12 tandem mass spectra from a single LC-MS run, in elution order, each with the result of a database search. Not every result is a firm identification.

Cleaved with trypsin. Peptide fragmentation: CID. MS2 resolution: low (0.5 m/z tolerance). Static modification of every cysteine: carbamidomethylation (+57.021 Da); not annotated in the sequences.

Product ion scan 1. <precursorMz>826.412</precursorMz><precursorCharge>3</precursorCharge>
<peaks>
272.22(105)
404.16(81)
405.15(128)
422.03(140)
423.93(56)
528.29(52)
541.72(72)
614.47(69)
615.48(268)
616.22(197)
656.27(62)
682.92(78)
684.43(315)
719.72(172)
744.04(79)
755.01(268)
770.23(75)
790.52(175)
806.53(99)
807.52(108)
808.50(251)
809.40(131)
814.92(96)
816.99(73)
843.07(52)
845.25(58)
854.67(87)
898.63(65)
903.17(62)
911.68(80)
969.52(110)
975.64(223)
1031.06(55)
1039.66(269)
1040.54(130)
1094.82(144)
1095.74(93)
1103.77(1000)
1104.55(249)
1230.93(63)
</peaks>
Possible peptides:
  SLQRPPTSN(+0.98)GAGAGAAAAQNQQQPR, 0.35
Measured neutral mass: 2476.214 Da
Explained peaks:
272.22	y2
528.29	y4
684.43	y14++
719.72	b16++ or y15++
755.01	b17++
770.23	y6
790.52	b18++
854.67	b19++
898.63	y7
911.68	b20++
969.52	y8
975.64	b21++
1039.66	b22++ or b10
1103.77	b23++

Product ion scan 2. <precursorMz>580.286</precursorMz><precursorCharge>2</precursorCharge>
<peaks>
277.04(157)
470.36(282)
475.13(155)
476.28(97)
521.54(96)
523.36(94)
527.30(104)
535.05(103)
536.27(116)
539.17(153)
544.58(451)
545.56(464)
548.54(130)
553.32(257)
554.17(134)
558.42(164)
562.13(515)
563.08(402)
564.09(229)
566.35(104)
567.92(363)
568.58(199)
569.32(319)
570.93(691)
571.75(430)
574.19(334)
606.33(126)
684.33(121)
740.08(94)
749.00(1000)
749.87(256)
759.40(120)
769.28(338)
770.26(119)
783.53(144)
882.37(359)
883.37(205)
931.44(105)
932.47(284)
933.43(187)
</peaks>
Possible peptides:
  YLIYMGGGER at M+1, 0.85
Calculated mass: 1157.5539 Da
Measured neutral mass: 1158.557 Da (M+1 peak)
Explained peaks:
277.04	b2
475.13	y5
553.32	b4
570.93	prec-H2O++
606.33	y6
684.33	b5
769.28	y7
770.26	y7 iso1
882.37	y8
883.37	y8 iso1

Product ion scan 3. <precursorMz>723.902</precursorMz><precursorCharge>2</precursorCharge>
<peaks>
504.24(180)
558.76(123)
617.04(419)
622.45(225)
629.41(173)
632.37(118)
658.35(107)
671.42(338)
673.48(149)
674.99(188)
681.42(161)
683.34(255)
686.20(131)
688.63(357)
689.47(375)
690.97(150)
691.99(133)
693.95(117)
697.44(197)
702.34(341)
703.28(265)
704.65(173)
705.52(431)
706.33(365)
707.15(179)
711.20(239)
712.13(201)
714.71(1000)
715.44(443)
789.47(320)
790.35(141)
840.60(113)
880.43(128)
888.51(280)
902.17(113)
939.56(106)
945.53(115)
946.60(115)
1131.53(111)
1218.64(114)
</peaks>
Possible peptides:
  STLAQNTLIDTLR at M+1, 0.45
Measured neutral mass: 1445.789 Da (M+1 peak)
Explained peaks:
504.24	y4
629.41	y11++
714.71	prec-H2O++
945.53	y8

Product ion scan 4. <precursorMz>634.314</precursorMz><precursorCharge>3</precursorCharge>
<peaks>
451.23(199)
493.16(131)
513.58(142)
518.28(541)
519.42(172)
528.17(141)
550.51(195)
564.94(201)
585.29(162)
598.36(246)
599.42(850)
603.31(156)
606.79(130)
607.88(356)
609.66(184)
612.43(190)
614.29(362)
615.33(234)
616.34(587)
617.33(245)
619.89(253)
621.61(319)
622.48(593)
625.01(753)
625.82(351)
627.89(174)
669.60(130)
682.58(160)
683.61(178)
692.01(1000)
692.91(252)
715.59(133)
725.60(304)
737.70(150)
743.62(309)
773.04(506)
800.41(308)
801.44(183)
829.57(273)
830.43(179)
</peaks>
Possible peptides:
  FKELPPSDADWYYIR at M+1, 0.85
Calculated mass: 1898.9203 Da
Measured neutral mass: 1899.920 Da (M+1 peak)
Explained peaks:
451.23	y3
493.16	b9++
518.28	b4
519.42	b4 iso1
614.29	y4
692.01	y11++
725.60	b12++
800.41	y5
801.44	y5 iso1

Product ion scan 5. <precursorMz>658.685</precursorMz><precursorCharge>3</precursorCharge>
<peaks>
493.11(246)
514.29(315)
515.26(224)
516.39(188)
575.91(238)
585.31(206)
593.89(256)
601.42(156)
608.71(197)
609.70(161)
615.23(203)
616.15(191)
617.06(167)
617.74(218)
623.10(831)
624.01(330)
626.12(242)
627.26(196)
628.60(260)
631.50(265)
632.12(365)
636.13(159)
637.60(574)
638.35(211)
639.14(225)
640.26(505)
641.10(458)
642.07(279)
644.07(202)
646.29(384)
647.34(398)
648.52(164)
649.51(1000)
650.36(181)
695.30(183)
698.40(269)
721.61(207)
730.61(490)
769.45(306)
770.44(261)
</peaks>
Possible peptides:
  EGVKPTATTFTAAIAGFYK at M+1, 0.70
Measured neutral mass: 1973.033 Da (M+1 peak)
Explained peaks:
514.29	y4
585.31	y5
638.35	b13++
646.29	y12++
698.40	y6
730.61	b15++
769.45	y7

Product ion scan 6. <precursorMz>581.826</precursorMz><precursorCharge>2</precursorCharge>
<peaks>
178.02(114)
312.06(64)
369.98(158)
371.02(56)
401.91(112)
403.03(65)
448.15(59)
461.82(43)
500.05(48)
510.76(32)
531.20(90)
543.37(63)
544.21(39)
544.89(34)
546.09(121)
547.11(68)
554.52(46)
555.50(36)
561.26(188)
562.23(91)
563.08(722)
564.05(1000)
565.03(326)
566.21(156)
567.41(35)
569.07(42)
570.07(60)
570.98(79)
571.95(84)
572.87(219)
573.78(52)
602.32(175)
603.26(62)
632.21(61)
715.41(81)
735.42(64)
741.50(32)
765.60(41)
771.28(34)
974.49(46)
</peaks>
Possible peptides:
  NYAVLAGTLAGL, 0.80
Measured neutral mass: 1161.637 Da
Explained peaks:
448.15	b4
531.20	y6
543.37	b5-H2O
561.26	b5
562.23	b5 iso1
572.87	prec-H2O++
602.32	y7
603.26	y7 iso1
632.21	b6
715.41	y8
974.49	b10

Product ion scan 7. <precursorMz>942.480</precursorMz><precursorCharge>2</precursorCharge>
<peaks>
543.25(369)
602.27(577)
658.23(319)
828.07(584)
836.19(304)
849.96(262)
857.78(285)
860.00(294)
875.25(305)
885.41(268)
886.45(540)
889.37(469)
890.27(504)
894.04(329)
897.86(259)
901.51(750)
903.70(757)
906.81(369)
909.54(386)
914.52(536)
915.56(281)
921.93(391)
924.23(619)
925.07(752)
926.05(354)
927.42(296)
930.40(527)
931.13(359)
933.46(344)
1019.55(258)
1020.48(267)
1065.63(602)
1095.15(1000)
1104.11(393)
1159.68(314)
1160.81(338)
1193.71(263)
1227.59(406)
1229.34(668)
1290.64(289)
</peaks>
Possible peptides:
  FIADNYSSVDEVIAALR at M+1, 0.50
Measured neutral mass: 1882.945 Da (M+1 peak)
Explained peaks:
543.25	y5 or b5-H2O
886.45	y8
1159.68	y11

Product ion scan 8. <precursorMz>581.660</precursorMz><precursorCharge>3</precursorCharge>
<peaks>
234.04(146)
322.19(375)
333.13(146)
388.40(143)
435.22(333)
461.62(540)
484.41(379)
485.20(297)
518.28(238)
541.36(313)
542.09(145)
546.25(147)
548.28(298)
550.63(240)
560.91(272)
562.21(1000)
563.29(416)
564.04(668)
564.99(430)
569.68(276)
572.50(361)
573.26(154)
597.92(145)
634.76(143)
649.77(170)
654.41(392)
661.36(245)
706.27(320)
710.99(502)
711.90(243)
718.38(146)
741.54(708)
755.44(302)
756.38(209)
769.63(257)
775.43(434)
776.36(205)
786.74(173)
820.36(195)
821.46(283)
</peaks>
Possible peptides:
  VAYSSLAGAFGGLILFR at M+1, 0.99
Calculated mass: 1740.9563 Da
Measured neutral mass: 1741.958 Da (M+1 peak)
Explained peaks:
322.19	y2
388.40	y7++
435.22	y3
461.62	y8++
484.41	b10++
541.36	b12++
548.28	y4
597.92	b13++
654.41	b14++
661.36	y5
710.99	b15++
718.38	y6
775.43	y7
776.36	y7 iso1
786.74	y15++
820.36	b9

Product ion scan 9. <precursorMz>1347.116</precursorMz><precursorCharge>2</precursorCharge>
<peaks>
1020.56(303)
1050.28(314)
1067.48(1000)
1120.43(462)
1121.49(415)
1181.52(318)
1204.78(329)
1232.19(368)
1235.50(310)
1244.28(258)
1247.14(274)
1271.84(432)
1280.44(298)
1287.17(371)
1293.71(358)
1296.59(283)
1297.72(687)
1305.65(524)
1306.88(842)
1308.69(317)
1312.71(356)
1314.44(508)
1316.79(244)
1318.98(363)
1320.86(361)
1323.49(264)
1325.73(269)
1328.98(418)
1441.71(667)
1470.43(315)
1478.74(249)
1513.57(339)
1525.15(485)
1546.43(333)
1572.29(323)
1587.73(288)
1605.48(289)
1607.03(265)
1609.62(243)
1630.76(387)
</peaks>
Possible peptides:
  LDSDLTESDLYFLLANDSDEFNR at M+1, 0.35
Measured neutral mass: 2692.217 Da (M+1 peak)
Explained peaks:
1067.48	y9
1293.71	y11

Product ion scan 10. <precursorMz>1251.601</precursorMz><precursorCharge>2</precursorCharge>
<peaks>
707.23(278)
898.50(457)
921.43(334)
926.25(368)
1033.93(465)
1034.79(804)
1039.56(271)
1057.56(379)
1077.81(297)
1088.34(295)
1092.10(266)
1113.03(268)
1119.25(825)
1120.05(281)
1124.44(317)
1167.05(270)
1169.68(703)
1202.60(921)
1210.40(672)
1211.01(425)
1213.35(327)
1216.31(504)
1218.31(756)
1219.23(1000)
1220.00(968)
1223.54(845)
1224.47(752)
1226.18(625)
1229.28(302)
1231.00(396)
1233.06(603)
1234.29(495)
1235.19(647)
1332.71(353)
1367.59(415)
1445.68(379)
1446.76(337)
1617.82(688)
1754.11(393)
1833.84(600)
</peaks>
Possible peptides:
  LGVGDNITN(+0.98)GDLYATVFENTLM(+15.99)K, 0.85
Calculated mass: 2501.1996 Da
Measured neutral mass: 2501.187 Da
Explained peaks:
898.50	y7
1039.56	b11-H2O
1057.56	b11
1088.34	y19++
1167.05	y21++
1169.68	y10
1332.71	y11
1445.68	y12
1446.76	y12 iso1
1617.82	y14
1833.84	y16

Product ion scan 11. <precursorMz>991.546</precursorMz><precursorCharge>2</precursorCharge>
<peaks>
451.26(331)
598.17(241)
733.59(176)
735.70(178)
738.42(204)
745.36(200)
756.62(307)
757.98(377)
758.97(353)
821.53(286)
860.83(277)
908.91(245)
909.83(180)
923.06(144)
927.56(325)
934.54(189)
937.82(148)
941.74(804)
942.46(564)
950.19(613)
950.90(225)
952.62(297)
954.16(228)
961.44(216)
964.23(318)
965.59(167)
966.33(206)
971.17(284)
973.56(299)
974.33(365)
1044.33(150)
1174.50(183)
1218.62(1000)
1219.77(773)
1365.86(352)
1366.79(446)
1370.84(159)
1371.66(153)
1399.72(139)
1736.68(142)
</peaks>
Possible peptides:
  EPIEFFPIFQNLVIFK at M+1, 0.90
Calculated mass: 1980.0761 Da
Measured neutral mass: 1981.077 Da (M+1 peak)
Explained peaks:
451.26	b4-H2O
598.17	b5-H2O
733.59	y6
745.36	b6-H2O
821.53	y13++
973.56	b8
1218.62	y10
1219.77	y10 iso1
1365.86	y11

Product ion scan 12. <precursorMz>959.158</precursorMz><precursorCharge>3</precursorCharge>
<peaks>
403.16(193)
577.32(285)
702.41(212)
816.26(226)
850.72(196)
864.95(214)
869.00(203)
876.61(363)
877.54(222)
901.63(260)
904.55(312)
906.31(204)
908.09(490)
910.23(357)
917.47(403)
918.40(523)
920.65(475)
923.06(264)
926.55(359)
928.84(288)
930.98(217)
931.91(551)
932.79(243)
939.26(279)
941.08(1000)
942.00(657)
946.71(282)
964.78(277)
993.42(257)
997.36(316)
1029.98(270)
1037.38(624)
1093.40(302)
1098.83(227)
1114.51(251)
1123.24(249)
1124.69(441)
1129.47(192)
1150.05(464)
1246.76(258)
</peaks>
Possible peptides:
  DVTAQIVYATIAGDIVMAAAYSHELPR, 0.35
Measured neutral mass: 2874.452 Da
Explained peaks:
816.26	b16++
901.63	y7
917.47	b18++
993.42	y19++
1114.51	y10
1124.69	y21++
1246.76	b12